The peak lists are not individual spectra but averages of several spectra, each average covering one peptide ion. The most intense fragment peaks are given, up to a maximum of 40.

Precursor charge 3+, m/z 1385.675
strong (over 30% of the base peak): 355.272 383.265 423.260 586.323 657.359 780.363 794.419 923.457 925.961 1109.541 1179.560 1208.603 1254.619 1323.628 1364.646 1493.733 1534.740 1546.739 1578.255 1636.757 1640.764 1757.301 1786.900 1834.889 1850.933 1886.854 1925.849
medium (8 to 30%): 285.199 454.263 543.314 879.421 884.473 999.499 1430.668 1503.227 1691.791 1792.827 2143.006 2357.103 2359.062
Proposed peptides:
* LAVVSTAN(+0.98)QDSPLMGEAISGASGFPIM(+15.99)GLDVWEHAYYLK, probability 90%
Modifications: deamidation on N8 and oxidation on M27
Molecular formula: C187H284N44O59S2
Calculated mass: 4154.0017 Da
Explained intensity: 62%
Cleavages seen: 18 of 38
Species: Escherichia coli
Fragment annotation:
  355.27 a4
  383.27 b4
  423.26 y3
  586.32 y4
  657.36 y5
  794.42 y6
  923.46 y7
  925.96 y15 2+
  999.50 y16 2+
  1109.54 y8
  1208.60 y9
  1323.63 y10
  1493.73 y12
  1534.74 y28 2+
  1578.26 y29 2+
  1640.76 y13
  1757.30 y32 2+
  1786.90 y15-CH4SO
  1792.83 y33 2+
  1850.93 y15
  1886.85 y35 2+
  2357.10 y21

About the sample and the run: The biological material was derived from Escherichia coli. Fragmentation mode: HCD.